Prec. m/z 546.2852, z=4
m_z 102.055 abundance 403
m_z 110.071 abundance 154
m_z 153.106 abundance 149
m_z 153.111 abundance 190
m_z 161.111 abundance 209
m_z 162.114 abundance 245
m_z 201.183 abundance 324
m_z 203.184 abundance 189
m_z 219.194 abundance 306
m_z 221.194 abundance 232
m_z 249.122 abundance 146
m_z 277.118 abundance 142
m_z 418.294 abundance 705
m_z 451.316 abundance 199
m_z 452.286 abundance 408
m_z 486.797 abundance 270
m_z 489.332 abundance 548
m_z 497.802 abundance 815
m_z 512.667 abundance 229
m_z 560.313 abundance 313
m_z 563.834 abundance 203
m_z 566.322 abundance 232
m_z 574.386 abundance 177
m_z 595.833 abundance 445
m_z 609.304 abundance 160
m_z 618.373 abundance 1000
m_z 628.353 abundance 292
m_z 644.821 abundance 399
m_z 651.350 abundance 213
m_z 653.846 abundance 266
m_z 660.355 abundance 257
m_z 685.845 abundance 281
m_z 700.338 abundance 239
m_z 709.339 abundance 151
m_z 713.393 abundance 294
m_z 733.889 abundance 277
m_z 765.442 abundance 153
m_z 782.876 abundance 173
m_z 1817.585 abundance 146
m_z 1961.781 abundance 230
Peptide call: (+304.21)-LAEFEAM(+15.99)S(+79.97)PARQK(+304.21)
Conf.: 0.99
Elemental formula: C78[13C]14H153N24[15N]2O30PS | Error: +0.1 ppm | Explained intensity: 54% | Cleavages seen: 8 of 12 | Observed mass: 2181.112 Da | Order not fixed by the main ion series: M7-S8, P9-Q12
Assigned peaks:
- immonium E, 102.055
- internal-EF-CO, 249.122
- internal-EF, 277.118
- b1, 418.294
- y1, 451.316
- y5²⁺, 452.286
- y6-H3PO4²⁺, 486.797
- b2, 489.332
- y7-H3PO4²⁺, 560.313
- y8-H3PO4²⁺, 595.833
- y7²⁺, 609.304
- b3, 618.373
- y8²⁺, 644.821
- y9-H3PO4²⁺, 660.355
- y9-H2O²⁺, 700.338
- y9²⁺, 709.339
- y10-H3PO4²⁺, 733.889
- b4, 765.442
- y10²⁺, 782.876

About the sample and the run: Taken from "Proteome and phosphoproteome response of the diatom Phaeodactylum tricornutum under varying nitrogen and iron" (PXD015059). Derived from Phaeodactylum tricornutum. Experimental condition: material: cells; fraction: fraction 2. Tandem mass spectra were obtained on LTQ Orbitrap Velos.